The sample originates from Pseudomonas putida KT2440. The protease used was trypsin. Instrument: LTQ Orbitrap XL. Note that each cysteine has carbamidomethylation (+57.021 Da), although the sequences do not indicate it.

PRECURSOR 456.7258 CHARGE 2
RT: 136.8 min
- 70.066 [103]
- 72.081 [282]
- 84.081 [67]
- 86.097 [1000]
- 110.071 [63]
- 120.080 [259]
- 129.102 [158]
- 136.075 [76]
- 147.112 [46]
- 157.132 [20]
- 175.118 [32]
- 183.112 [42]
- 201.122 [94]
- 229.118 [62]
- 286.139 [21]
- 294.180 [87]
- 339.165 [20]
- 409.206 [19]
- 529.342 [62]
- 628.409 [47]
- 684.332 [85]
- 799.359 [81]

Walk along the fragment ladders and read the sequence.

With m/z 456.7258 and charge 2+, the precursor has a neutral mass of 911.437 Da.

Take water plus a proton (19.018) as the start and read the y series from the C-terminus:
y1 147.112: +128.094 = K
y2 294.180: +147.068 = F
y3 409.206: +115.026 = D
y5 684.332: +275.126 = a gap (could be F + Q, or K + M(+15.99), in either order)
y6 799.359: +115.027 = D
Step from the final y ion to the whole peptide (MH+): 113.09 = L/I

So far the sequence reads LD<gap 275.126>DFK, with masses in place of the unread parts. L = Leu or Ile.

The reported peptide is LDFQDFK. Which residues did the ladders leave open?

FQ weighs 275.127, for the gap of 275.126.
Its calculated mass is 911.439 Da, and the precursor gives 911.437.

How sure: 99%
Ion assignments:
* 86.097 = immonium L/I
* 120.080 = immonium F
* 129.102 = y1-H2O
* 201.122 = a2
* 294.180 = y2
* 684.332 = y5
* 799.359 = y6
* 84.081 = immonium K-NH3
* 229.118 = b2
* 147.112 = y1
* 409.206 = y3